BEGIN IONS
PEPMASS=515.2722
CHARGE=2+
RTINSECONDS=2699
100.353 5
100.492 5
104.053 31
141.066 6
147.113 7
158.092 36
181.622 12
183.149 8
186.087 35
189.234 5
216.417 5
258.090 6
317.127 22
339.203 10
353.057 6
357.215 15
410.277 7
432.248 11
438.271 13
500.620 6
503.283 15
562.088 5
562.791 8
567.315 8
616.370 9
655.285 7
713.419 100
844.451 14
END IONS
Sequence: NAMPLAGVEK
Confidence: 99%
Bond coverage: 6 of 9; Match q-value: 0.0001; Neutral mass: 1028.530 Da; Order not shown by the fragments: N1-A2, G7-E9
Peak assignments:
y1	147.113
y4	432.248
y5	503.283
y6	616.370
y7	713.419
y7^2	357.215
y8	844.451
b2	186.087
b3	317.127
a2	158.092
internal-PLAG	339.203
internal-PLAGV	438.271
internal-PLAGVE	567.315
immonium M	104.053

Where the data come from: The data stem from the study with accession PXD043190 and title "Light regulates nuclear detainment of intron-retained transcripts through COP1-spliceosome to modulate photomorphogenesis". Derived from Arabidopsis thaliana. Conditions of this sample: genotype: DCS1 overexpression (YFP tag); treatment: immunoprecipitation bait DCS1 (YFP tag). Proteolysis: trypsin. The spectra come from Orbitrap Fusion, and fragmentation was by HCD.